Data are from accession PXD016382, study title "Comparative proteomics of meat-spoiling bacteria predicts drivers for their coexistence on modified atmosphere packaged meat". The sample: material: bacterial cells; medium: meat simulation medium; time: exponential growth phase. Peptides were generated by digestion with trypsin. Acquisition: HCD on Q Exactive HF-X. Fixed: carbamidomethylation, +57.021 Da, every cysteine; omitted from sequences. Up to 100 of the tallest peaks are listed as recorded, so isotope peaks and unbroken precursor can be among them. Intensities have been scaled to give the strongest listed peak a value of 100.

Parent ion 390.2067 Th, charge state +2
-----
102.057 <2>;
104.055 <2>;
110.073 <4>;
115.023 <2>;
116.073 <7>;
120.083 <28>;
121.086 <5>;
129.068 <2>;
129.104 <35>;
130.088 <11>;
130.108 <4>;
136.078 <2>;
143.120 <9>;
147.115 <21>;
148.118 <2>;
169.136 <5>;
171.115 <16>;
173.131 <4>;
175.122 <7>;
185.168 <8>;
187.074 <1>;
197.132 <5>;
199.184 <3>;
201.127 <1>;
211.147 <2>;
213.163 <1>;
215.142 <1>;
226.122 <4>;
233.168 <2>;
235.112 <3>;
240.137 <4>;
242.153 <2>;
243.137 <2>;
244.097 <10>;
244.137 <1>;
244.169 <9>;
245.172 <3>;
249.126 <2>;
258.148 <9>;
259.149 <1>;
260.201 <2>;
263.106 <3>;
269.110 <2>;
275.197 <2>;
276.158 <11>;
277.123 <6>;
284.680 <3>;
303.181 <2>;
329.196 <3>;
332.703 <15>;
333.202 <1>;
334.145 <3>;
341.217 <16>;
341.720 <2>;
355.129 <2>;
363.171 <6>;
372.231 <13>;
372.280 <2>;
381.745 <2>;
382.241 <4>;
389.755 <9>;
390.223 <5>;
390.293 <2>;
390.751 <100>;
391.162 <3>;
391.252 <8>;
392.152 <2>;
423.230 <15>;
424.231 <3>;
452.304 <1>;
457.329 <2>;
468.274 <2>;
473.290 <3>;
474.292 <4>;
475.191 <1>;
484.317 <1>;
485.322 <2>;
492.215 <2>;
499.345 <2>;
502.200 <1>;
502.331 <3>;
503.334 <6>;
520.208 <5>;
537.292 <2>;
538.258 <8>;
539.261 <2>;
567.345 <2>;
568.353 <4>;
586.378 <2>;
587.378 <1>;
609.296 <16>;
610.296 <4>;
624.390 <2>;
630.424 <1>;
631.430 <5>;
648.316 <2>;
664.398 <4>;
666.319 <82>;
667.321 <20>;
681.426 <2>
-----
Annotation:
- 147.115: y1 +K
- 276.158: y2 +E
- 423.230: y3 +F
- 538.258: y4 +D
- 609.296: y5 +A
- 666.319: y6 +G
- 171.115: b2 +LG
- 242.153: b3 +A
- 129.104: y1-H2O
- 130.088: y1-NH3
- 258.148: y2-H2O
- 143.120: a2
- 129.068: internal GA
- 187.074: internal AD
- 235.112: internal DF-CO
- 244.097: internal GAD
- 249.126: internal FE-CO
- 263.106: internal DF
- 277.123: internal FE
- 334.145: internal ADF
- 392.152: internal DFE
- 102.057: imm. E
- 120.083: imm. F
- 121.086: imm. F isotope
- 130.108: y1-H2O isotope
- 148.118: y1 isotope
- 259.149: y2-H2O isotope
- 424.231: y3 isotope
- 539.261: y4 isotope
- 610.296: y5 isotope
- 667.321: y6 isotope
Peptide matches:
1) LGADFEK [99%]
Calculated monoisotopic mass: 778.3861 Da | Intensity explained: 50% | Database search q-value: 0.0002 | Organism: Brochothrix thermosphacta